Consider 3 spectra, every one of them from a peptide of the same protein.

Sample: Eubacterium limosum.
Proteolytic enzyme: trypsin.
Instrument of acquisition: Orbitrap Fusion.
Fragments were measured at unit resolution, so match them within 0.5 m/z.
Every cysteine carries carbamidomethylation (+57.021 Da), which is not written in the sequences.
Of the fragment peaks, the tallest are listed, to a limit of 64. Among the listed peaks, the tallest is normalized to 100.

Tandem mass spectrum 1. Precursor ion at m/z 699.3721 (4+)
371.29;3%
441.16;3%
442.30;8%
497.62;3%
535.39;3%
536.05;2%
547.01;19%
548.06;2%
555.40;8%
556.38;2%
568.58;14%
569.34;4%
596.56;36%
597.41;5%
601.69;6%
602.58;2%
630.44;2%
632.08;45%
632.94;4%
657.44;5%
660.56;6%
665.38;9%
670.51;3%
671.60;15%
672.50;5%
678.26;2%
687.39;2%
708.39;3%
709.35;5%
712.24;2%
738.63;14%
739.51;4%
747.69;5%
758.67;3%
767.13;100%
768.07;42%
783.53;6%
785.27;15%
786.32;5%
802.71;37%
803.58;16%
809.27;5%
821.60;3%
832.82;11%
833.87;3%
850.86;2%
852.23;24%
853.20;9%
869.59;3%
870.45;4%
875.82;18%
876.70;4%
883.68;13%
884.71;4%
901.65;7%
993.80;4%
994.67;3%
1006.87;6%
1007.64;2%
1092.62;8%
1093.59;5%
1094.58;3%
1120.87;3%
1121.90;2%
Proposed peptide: AVEAAIDLPLVVAGCNNAEKDGDLLVK - 99%
Fragment assignments: 371.29 -> b4; 442.30 -> b5; 547.01 -> b11++; 555.40 -> b6; 556.38 -> b6 M+1; 568.58 -> y16+++; 596.56 -> b12++; 632.08 -> b13++; 670.51 -> b7; 671.60 -> y19+++; 738.63 -> y13++; 767.13 -> y14++; 783.53 -> b8; 785.27 -> y22+++; 802.71 -> y15++; 832.82 -> y24+++; 852.23 -> y16++; 875.82 -> y25+++; 901.65 -> y17++; 1092.62 -> b11; 1093.59 -> b11 M+1; 1120.87 -> y21++

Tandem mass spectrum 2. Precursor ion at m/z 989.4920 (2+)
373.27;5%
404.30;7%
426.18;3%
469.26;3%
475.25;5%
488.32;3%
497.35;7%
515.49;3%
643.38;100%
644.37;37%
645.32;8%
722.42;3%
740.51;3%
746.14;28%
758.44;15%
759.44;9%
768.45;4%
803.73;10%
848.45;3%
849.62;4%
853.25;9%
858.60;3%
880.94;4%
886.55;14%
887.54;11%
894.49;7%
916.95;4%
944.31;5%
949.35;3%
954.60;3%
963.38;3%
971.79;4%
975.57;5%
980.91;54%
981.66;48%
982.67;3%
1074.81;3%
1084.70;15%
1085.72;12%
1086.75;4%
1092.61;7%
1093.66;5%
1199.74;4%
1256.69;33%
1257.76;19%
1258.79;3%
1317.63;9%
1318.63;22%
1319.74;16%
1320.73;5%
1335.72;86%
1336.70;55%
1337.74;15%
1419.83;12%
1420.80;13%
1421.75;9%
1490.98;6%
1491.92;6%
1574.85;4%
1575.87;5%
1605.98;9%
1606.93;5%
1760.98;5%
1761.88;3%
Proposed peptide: CLVDAYGDVVKDPAAWAK - 99%
Fragment assignments: 373.27 -> b3; 404.30 -> y3; 475.25 -> y4; 488.32 -> b4; 643.38 -> y6; 644.37 -> y6 M+1; 722.42 -> b6; 740.51 -> y7-H2O; 746.14 -> y14++; 758.44 -> y7; 759.44 -> y7 M+1; 803.73 -> y15++; 853.25 -> y16++; 886.55 -> y8; 894.49 -> b8; 975.57 -> b9-H2O; 980.91 -> precursor-H2O++; 1084.70 -> y10; 1085.72 -> y10 M+1; 1092.61 -> b10; 1093.66 -> b10 M+1; 1199.74 -> y11; 1256.69 -> y12; 1257.76 -> y12 M+1; 1317.63 -> b12-H2O; 1318.63 -> b12-NH3; 1319.74 -> b12-NH3 M+1; 1335.72 -> b12; 1336.70 -> b12 M+1; 1419.83 -> y13; 1420.80 -> y13 M+1; 1490.98 -> y14; 1491.92 -> y14 M+1; 1574.85 -> b15; 1605.98 -> y15; 1606.93 -> y15 M+1; 1760.98 -> b16; 1761.88 -> b16 M+1

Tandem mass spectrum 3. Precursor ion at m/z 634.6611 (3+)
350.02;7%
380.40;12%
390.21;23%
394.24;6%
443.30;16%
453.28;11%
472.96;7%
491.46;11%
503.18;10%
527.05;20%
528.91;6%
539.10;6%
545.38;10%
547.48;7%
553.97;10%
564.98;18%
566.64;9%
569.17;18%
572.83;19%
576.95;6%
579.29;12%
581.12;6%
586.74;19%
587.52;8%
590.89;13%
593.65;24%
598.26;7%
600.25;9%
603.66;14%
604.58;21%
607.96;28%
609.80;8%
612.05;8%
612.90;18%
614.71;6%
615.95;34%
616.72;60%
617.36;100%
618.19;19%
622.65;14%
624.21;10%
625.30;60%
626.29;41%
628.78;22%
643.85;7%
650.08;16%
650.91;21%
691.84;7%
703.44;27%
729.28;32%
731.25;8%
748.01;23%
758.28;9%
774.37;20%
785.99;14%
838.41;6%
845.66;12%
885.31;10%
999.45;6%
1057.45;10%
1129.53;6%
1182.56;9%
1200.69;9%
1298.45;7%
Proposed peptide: INECVIGVGDAAVTLGGEK - 99%
Fragment assignments: 390.21 -> y4; 503.18 -> y5; 564.98 -> b11++; 598.26 -> b5-H2O; 600.25 -> b12++; 604.58 -> y6; 628.78 -> precursor-H2O+++; 643.85 -> y14++; 650.08 -> b13++; 703.44 -> y7; 729.28 -> b6; 748.01 -> b15-H2O++; 774.37 -> y8; 838.41 -> y17++; 845.66 -> y9; 885.31 -> b8; 999.45 -> y11-H2O; 1057.45 -> b10; 1298.45 -> b13

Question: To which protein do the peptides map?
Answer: Acetyl-CoA decarbonylase/synthase complex subunit delta (acsD, A0AAC9QTQ6).

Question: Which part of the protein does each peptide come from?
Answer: INECVIGVGDAAVTLGGEK (14-32), CLVDAYGDVVKDPAAWAK (61-78), AVEAAIDLPLVVAGCNNAEKDGDLLVK (114-140).

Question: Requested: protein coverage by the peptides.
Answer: Coverage 21% (64/311 residues).